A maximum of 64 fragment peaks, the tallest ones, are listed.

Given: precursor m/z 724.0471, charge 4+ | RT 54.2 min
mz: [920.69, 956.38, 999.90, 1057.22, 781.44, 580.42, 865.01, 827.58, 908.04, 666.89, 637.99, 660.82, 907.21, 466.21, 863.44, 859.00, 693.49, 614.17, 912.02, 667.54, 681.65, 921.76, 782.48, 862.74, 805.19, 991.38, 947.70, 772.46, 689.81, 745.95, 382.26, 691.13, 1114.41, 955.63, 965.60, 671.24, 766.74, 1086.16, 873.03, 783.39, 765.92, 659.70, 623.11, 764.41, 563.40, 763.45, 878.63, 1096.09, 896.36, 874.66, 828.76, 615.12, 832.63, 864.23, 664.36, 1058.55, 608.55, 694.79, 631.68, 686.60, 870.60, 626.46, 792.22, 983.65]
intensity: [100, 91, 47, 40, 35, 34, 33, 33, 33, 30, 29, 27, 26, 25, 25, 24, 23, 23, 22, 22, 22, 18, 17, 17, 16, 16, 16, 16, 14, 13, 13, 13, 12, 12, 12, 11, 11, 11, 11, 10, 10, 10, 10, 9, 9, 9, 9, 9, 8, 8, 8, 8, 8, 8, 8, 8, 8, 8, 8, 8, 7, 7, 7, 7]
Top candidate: DGSSDSHNYQRDQYADASDGGSNYQR - 99%
PTMs: none; Chemical formula: C115H165N39O50; Theoretical neutral mass: 2892.1567 Da; Mass error: +0.9 ppm; Intensity explained: 41%; Cleavages seen: 11 of 25; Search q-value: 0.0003; Neutral mass: 2892.159 Da; Stretches of unproven order: D1-G2, S3-D12, A15-D16, Y24-R26
Fragment assignments: [(920.69, "b16++"), (956.38, "b17++"), (1057.22, "b19++"), (781.44, "y7"), (580.42, "y4"), (827.58, "b14++"), (908.04, "y24+++"), (466.21, "y3"), (667.54, "y5"), (782.48, "y7 13C"), (745.95, "b13++"), (766.74, "y14++"), (764.41, "y7-NH3"), (763.45, "y7-H2O"), (896.36, "y8"), (983.65, "y9")]

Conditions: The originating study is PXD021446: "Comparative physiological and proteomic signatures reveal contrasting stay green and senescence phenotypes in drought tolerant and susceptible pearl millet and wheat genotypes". Species listed for the study: Triticum aestivum and [Pennisetum] glaucum subsp. monodii. Enzyme used for proteolysis: trypsin. MS2 spectra: CID, acquired on LTQ Orbitrap Elite. Fragment m/z values are accurate only to about 0.5.